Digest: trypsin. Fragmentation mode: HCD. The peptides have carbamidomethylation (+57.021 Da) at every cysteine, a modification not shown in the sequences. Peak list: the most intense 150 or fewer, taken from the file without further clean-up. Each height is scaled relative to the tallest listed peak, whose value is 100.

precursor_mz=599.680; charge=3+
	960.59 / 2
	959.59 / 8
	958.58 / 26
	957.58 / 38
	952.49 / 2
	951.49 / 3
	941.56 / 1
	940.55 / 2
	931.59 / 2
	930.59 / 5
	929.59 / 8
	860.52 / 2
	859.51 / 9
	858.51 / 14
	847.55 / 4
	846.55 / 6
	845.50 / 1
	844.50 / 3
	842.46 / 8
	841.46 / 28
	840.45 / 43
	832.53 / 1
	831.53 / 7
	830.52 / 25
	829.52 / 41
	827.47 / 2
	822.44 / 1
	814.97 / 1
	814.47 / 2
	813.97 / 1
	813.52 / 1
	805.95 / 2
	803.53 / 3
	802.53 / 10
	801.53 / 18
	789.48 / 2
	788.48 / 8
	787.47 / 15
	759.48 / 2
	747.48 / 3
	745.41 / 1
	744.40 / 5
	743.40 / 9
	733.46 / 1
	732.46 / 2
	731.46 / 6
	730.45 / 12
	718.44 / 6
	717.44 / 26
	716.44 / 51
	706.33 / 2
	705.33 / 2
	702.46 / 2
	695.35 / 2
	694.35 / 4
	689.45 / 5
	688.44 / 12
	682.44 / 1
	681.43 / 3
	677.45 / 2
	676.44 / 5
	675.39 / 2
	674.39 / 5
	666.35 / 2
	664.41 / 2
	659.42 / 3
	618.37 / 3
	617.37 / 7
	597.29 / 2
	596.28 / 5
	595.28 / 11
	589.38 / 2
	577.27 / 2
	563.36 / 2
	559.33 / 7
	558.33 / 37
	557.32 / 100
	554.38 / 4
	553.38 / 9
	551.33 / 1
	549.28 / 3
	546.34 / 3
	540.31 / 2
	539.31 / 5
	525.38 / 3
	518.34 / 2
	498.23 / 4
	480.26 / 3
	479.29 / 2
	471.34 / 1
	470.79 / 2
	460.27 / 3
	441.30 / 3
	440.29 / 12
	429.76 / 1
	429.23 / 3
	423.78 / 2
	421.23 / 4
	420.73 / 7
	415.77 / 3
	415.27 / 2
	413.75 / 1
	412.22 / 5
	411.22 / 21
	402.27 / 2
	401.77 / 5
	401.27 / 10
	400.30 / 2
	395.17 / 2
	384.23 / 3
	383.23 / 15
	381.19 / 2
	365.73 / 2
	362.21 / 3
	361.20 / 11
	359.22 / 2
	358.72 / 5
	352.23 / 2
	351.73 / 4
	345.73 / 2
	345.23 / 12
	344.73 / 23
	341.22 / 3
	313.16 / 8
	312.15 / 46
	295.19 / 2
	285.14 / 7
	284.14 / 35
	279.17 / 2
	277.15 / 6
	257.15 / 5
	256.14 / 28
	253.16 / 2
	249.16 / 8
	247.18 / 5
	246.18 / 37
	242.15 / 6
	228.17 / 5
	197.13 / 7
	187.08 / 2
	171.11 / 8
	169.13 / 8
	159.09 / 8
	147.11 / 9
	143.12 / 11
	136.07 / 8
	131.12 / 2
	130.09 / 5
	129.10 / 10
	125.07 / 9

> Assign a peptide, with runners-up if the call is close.
1) VAIRLYLQPWPVDVK (firm, 99%)

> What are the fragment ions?
129.10 = y_1-H2O | 130.09 = y_1-NH3 | 136.07 = imm(Y) | 143.12 = a_2 | 147.11 = y_1 | 159.09 = imm(W) | 169.13 = internal-PV-CO | 171.11 = b_2 | 197.13 = internal-PV | 228.17 = y_2-H2O | 242.15 = internal-LQ | 246.18 = y_2 | 247.18 = y_2+i | 249.16 = internal-LY-CO | 256.14 = internal-PW-CO | 257.15 = internal-PW-CO+i | 277.15 = internal-LY | 279.17 = y_5^2 | 284.14 = internal-PW | 285.14 = internal-PW+i | 312.15 = internal-PVD | 313.16 = internal-PVD+i | 341.22 = internal-AIR | 358.72 = b_6^2 | 359.22 = b_6^2+i | 361.20 = y_3 | 362.21 = y_3+i | 381.19 = internal-PWP | 411.22 = internal-PVDV | 412.22 = internal-PVDV+i | 415.27 = b_7^2 | 420.73 = y_7^2 | 421.23 = y_7^2+i | 440.29 = b_4 | 441.30 = b_4+i | 460.27 = y_4 | 479.29 = b_8^2 | 480.26 = internal-PWPV | 498.23 = internal-WPVD | 525.38 = a_5 | 539.31 = y_5-H2O | 540.31 = y_5-H2O+i | 546.34 = internal-IRLY | 553.38 = b_5 | 554.38 = b_5+i | 557.32 = y_5 | 558.33 = y_5+i | 559.33 = y_5+2i | 595.28 = internal-PWPVD | 596.28 = internal-PWPVD+i | 597.29 = internal-PWPVD+2i | 688.44 = a_6 | 689.45 = a_6+i | 694.35 = internal-PWPVDV | 695.35 = internal-PWPVDV+i | 716.44 = b_6 | 717.44 = b_6+i | 718.44 = b_6+2i | 743.40 = y_6 | 744.40 = y_6+i | 745.41 = y_6+2i | 801.53 = a_7 | 802.53 = a_7+i | 803.53 = a_7+2i | 813.97 = y_13^2 | 814.47 = y_13^2+i | 814.97 = y_13^2+2i | 822.44 = y_7-H2O | 829.52 = b_7 | 830.52 = b_7+i | 831.53 = b_7+2i | 832.53 = b_7+3i | 840.45 = y_7 | 841.46 = y_7+i | 842.46 = y_7+2i | 929.59 = a_8 | 930.59 = a_8+i | 931.59 = a_8+2i | 940.55 = b_8-NH3 | 941.56 = b_8-NH3+i | 951.49 = y_8-NH3 | 952.49 = y_8-NH3+i | 957.58 = b_8 | 958.58 = b_8+i | 959.59 = b_8+2i | 960.59 = b_8+3i

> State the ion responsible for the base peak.
The peak at m/z 557.32 comes from y_5, that is, the last 5 residues (PVDVK), charge 1+.

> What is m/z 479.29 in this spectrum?
The ion observed at m/z 479.29 is b_8^2. It represents the first 8 residues (VAIRLYLQ), charge 2+.

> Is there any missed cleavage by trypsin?
1, after R4.